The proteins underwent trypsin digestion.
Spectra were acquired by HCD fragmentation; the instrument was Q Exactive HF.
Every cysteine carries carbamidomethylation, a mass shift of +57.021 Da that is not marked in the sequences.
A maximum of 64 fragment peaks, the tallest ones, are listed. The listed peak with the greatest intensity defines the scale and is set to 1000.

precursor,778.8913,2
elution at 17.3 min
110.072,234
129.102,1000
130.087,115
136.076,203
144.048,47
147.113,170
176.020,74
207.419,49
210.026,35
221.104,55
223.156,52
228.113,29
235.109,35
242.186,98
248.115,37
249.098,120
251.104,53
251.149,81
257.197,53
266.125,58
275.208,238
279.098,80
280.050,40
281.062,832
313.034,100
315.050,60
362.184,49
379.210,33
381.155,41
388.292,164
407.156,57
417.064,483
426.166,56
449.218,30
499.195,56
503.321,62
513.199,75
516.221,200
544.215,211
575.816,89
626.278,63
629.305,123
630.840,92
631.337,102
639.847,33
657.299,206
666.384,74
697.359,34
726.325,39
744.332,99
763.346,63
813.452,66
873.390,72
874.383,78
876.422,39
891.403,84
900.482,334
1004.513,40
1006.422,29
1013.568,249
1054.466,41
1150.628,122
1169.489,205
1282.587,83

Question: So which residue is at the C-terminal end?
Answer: Residue: lysine (K).

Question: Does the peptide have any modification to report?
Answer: No, nothing to report.

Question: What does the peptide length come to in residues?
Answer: It has 12 residues.

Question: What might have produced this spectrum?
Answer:
1) YDQHLSFYDLKK: 0.99

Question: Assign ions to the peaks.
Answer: imm H 110.072, y1-H2O+ 129.102, y1-NH3+ 130.087, imm Y 136.076, y1+ 147.113, int HL-CO 223.156, int SF 235.109, int LK 242.186, a2+ 251.104, int HL 251.149, y2-H2O+ 257.197, int QH 266.125, y2+ 275.208, b2+ 279.098, int QHL 379.210, int DQH 381.155, y3+ 388.292, b3+ 407.156, int FYD 426.166, y4+ 503.321, int SFYD 513.199, a4+ 516.221, b4+ 544.215, y9++ 575.816, a5+ 629.305, y10-H2O++ 630.840, y10-NH3++ 631.337, y10++ 639.847, b5+ 657.299, y5+ 666.384, y11++ 697.359, b6-H2O+ 726.325, b6+ 744.332, y6+ 813.452, b7-H2O+ 873.390, b7+ 891.403, y7+ 900.482, y8+ 1013.568, b8+ 1054.466, y9+ 1150.628, b9+ 1169.489, b10+ 1282.587

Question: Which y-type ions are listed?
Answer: y1, y2, y3, y4, y5, y6, y7, y8, y9, y10 and y11.